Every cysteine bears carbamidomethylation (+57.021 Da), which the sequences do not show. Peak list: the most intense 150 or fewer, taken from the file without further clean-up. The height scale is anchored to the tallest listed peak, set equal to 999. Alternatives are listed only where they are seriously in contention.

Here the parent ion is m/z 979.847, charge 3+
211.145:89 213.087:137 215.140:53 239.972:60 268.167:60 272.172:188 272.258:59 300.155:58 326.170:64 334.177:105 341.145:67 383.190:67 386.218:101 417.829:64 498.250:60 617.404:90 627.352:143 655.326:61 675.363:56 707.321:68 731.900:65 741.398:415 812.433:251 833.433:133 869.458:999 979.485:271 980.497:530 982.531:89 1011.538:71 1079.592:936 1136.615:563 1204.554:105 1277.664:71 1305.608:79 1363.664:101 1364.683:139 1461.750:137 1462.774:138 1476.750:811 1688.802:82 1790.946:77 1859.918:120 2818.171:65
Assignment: GYILEVFGAHFELPDLGPIGANGLANPR
P(correct): 99%
Chemical formula: C136H205N35O38
Calculated monoisotopic mass: 2936.5185 Da
Backbone bonds with an ion: 14 of 27
Protein: Homogentisate 1,2-dioxygenase (hgd, Q6P2V4)
Taxon: Danio rerio
Order not fixed by the main ion series: G1-I3, L4-V6, F7-E12, P14-D15, G23-A25, P27-R28
Peak labels: y2 272.172; y3 386.218; y6 627.352; y7 741.398; y8 812.433; y9 869.458; y10 982.531; y11 1079.592; y12 1136.615; y15 1461.750; b3 334.177; b6 675.363; b12 1363.664; b13 1476.750; b15 1688.802; internal LP 211.145; internal PD 213.087; internal LGP 268.167; internal LPD 326.170; internal PDLG 383.190

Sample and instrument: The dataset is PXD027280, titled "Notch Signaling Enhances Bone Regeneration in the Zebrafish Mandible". The sample comes from Danio rerio. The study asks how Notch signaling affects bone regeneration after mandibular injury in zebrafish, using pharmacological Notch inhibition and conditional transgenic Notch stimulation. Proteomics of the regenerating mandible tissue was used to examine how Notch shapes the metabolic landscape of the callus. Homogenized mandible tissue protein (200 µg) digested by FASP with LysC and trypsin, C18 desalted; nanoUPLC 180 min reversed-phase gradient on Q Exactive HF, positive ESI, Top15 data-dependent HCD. Enzyme used for proteolysis: trypsin. MS/MS acquired on Q Exactive HF. Where isotope peaks gave a fragment's charge, it was converted to its singly charged m/z.